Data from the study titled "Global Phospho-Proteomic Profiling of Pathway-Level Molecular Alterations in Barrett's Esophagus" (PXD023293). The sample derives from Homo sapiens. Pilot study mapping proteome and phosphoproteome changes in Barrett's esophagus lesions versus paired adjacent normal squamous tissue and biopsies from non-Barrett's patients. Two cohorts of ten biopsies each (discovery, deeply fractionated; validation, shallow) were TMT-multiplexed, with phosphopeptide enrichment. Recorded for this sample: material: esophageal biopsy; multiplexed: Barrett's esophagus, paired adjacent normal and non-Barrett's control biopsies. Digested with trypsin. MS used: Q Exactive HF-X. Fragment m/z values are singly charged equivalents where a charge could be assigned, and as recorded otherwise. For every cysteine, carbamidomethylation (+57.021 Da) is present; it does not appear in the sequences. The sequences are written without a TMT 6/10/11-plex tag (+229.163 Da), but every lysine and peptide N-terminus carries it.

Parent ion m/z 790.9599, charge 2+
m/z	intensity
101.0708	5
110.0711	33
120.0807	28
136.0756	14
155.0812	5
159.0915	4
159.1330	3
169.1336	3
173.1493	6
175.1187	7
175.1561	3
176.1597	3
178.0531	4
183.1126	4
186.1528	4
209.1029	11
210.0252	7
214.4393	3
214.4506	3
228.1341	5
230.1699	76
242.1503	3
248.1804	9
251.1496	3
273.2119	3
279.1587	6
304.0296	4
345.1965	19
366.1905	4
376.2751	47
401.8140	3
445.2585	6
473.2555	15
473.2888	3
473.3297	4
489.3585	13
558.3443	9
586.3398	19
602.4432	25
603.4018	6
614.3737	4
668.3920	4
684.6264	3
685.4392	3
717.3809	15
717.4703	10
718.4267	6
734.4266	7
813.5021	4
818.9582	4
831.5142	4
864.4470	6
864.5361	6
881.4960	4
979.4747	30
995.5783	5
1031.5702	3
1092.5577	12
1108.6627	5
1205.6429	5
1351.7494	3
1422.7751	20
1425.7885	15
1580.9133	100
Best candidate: DQLMFDLLK
Est. probability: 0.99
Modified residues: only the fixed ones
Theoretical neutral mass: 1579.9049 Da
Precursor error: +0.2 ppm
Explained intensity: 64%
Backbone bonds with an ion: 8 of 8
Residues whose order the peaks leave open: none
Fragment matches: 1580.9133 precursor; 230.1699 intact tag; 376.2751 y1; 979.4747 b6; 120.0807 immonium F; 602.4432 y3; 345.1965 b1; 586.3398 b3; 473.2555 b2; 717.3809 b4; 489.3585 y2; 1092.5577 b7; 717.4703 y4; 558.3443 a3; 864.4470 b5; 445.2585 a2; 864.5361 y5; 995.5783 y6; 1205.6429 b8; 1108.6627 y7; 101.0708 immonium Q